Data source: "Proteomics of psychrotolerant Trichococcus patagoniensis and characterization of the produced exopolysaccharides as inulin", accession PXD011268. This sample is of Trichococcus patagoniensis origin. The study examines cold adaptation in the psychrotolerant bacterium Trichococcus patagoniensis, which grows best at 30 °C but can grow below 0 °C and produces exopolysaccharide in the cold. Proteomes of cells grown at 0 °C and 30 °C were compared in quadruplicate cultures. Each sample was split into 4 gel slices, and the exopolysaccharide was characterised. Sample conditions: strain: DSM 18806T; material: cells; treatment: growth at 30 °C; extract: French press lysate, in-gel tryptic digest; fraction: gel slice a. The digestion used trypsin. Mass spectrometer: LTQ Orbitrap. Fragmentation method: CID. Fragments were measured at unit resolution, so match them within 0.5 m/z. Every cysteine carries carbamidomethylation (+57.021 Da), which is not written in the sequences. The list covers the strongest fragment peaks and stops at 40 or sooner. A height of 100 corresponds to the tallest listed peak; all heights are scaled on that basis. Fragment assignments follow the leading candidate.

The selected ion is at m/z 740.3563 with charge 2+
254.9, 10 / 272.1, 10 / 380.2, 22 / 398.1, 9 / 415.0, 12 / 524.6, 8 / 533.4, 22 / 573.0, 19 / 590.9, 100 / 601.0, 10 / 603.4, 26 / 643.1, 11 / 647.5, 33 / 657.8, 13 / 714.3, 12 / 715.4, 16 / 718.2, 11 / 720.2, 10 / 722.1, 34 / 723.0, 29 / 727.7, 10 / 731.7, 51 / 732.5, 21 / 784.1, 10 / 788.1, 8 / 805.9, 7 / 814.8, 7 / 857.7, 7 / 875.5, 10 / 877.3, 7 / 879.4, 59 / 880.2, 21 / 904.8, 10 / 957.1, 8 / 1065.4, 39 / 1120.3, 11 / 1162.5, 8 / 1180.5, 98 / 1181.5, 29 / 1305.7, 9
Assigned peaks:
mz,ion
603.4,y5
879.4,y7 +FE
1065.4,y8 +W
533.4,y8^2
1180.5,y9 +D
590.9,y9^2
647.5,y10^2 +I
415.0,b3 +WID
601.0,b4 +W
877.3,b6 +FE
1120.3,b8 +NE
1305.7,b10 +GK
714.3,y6-H2O
1162.5,y9-H2O
272.1,a2
731.7,precursor-H2O^2
880.2,y7 isotope
1181.5,y9 isotope
Possible sequences:
1. WIDWFENEGKR: confident, 99%
Modifications: none; Elemental formula: C69H94N18O19; Calculated mass: 1478.6943 Da; Error: +2.6 ppm; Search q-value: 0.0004; Species: Trichococcus patagoniensis; Precursor neutral mass: 1478.698 Da